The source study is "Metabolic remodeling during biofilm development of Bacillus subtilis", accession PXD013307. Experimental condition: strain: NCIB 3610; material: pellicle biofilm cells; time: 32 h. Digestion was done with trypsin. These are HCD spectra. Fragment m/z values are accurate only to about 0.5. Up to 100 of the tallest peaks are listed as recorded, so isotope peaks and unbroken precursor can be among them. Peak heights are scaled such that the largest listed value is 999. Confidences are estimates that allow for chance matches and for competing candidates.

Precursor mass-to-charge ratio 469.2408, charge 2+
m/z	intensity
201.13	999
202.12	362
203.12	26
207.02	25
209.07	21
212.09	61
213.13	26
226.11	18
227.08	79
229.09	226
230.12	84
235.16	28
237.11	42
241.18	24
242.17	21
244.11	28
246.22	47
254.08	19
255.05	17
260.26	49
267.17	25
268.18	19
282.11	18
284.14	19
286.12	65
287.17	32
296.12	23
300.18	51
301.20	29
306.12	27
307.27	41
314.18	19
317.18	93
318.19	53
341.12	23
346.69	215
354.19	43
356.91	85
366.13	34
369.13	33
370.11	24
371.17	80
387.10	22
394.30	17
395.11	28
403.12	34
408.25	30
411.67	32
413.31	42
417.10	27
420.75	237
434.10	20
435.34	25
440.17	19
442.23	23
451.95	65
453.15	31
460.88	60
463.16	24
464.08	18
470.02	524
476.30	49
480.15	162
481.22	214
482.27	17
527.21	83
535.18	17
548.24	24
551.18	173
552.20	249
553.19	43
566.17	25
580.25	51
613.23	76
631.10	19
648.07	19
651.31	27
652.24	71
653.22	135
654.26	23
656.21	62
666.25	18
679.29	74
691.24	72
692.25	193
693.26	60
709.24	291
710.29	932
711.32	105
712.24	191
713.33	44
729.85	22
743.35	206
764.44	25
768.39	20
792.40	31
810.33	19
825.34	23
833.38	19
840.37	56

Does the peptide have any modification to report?
Modifications to report: none.

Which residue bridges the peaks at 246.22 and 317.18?
The two peaks differ by 70.96; this matches alanine (A), residue mass 71.04.

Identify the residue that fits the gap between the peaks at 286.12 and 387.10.
Observed difference: 100.98. Matching residue: threonine (T). Residue mass: 101.05.

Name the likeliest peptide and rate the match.
DLGTAYAAR (0.99)

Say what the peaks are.
* 201.13 = a2
* 709.24 = y7
* 229.09 = b2 or y2-NH3
* 692.25 = b7
* 551.18 = y5
* 480.15 = y4
* 317.18 = y3
* 691.24 = y7-H2O
* 652.24 = y6
* 286.12 = b3
* 693.26 = b7 13C
* 246.22 = y2
* 369.13 = b4-H2O
* 463.16 = y4-NH3
* 387.10 = b4

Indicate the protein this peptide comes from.
Dimodular nonribosomal peptide synthase (dhbF, P45745), residues 1193 to 1201.